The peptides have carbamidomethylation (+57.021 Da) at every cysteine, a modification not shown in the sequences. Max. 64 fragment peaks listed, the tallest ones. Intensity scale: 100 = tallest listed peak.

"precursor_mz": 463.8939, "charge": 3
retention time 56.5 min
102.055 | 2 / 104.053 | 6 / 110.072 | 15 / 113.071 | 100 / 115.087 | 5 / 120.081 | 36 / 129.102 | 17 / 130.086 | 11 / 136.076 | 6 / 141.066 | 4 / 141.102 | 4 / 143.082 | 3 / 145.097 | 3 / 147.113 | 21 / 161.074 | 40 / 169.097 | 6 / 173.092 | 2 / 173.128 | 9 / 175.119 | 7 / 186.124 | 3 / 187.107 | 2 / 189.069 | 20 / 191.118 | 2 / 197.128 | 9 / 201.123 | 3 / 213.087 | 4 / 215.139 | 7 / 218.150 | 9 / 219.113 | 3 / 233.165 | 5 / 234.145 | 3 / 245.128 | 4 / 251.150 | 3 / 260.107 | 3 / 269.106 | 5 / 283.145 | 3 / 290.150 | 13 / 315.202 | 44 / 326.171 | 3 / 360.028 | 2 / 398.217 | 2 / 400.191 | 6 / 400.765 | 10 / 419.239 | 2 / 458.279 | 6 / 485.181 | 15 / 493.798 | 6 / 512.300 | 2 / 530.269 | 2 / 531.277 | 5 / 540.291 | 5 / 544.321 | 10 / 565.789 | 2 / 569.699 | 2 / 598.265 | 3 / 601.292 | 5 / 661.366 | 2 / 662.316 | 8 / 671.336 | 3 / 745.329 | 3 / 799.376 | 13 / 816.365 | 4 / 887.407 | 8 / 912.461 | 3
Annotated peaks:
y1: 147.113
y2: 218.150
y3: 315.202
y5: 531.277
y6: 662.316
y7: 799.376
y7(2+): 400.191
y8: 912.461
y9(2+): 530.269
y10(2+): 565.789
b2: 189.069
b3: 260.107
y1-18: 129.102
y1-17: 130.086
y2-17: 201.123
a2: 161.074
internal AA-28: 115.087
internal PA-28: 141.102
internal AA: 143.082
internal PA: 169.097
internal AF-28: 191.118
internal DP: 213.087
internal AF: 219.113
internal IH: 251.150
internal HM: 269.106
internal AAF: 290.150
internal FIH: 398.217
internal HMTD: 485.181
Imm-M: 104.053
Imm-H: 110.072
Imm-F: 120.081
ID: GMAAFIHMTDPAK
Certainty: near certain
Close rivals: none found
Modifications: none
Chemical formula: C61H96N16O17S2
Calculated mass: 1388.6581 Da
Bond coverage: 10 of 12
Measured neutral mass: 1388.660 Da
Order not fixed by the main ion series: G1-M2, T9-D10

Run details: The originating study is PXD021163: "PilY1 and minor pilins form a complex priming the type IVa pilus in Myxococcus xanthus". Sample: Myxococcus xanthus DK 1622. Conditions of this sample: strain: DK1622 derivative. The protease used was trypsin. Spectra were acquired on Q Exactive.